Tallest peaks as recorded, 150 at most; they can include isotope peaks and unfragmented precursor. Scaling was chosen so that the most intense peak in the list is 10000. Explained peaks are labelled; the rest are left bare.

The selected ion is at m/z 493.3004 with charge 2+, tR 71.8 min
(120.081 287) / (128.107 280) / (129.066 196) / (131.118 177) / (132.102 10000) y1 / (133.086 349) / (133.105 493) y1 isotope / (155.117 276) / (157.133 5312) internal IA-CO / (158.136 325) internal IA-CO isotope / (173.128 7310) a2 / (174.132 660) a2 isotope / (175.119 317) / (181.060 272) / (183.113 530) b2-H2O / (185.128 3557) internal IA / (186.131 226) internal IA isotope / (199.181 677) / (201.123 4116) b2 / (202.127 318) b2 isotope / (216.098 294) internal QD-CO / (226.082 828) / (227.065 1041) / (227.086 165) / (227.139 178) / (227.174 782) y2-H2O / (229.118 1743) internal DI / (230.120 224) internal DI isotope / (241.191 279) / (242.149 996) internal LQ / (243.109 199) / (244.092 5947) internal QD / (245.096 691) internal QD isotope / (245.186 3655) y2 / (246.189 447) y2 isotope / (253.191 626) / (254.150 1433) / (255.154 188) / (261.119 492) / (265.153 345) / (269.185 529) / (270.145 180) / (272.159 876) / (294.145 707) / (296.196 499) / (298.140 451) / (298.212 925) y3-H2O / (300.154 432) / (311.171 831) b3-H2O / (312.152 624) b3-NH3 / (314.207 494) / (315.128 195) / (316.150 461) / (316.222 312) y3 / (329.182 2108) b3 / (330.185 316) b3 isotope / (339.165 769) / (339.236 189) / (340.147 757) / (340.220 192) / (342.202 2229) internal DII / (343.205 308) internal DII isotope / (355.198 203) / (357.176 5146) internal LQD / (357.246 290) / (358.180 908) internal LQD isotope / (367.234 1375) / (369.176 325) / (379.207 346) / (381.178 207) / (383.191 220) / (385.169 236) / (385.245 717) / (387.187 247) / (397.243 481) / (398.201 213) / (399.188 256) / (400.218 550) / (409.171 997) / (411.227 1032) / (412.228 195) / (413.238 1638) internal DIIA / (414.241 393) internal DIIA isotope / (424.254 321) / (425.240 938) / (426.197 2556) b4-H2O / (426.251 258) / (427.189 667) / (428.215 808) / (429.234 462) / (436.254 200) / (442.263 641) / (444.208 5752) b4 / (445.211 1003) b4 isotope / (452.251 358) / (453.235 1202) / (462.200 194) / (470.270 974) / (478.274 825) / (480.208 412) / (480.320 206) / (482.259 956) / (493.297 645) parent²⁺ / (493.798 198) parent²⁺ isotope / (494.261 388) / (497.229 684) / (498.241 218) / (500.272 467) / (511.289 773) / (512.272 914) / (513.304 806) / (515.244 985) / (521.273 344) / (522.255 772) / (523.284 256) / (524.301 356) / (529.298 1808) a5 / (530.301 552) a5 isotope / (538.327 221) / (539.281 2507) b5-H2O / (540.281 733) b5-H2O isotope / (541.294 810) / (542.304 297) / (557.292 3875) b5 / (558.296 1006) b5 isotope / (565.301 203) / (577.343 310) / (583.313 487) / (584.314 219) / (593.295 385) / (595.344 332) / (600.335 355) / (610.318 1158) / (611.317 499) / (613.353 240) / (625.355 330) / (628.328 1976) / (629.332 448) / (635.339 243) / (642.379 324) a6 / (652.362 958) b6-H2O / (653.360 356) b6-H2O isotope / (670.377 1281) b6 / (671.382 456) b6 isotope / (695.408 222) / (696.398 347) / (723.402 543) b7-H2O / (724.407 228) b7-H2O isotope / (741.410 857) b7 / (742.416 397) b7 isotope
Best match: SLQDIIAIL [secure, 99%]
Elemental formula: C45H80N10O14
Calculated monoisotopic mass: 984.5855 Da
Precursor error: +0.7 ppm
Bonds covered: 7 of 8
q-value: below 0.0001
Protein: ATP synthase F(1) complex catalytic subunit beta, mitochondrial (Atp5f1b, P56480)
Residues: 433-441
Observed mass: 984.586 Da
Termini: one end was not made by the enzyme

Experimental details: Organism: Mus musculus. Conditions of this sample: material: kidney mitochondrial membranes; genotype: Ndufs4 knockout (-/-); health: Leigh syndrome model; time: age 4-5 weeks. The peptides result from digestion with trypsin. Instrument and fragmentation method: Q Exactive HF, HCD.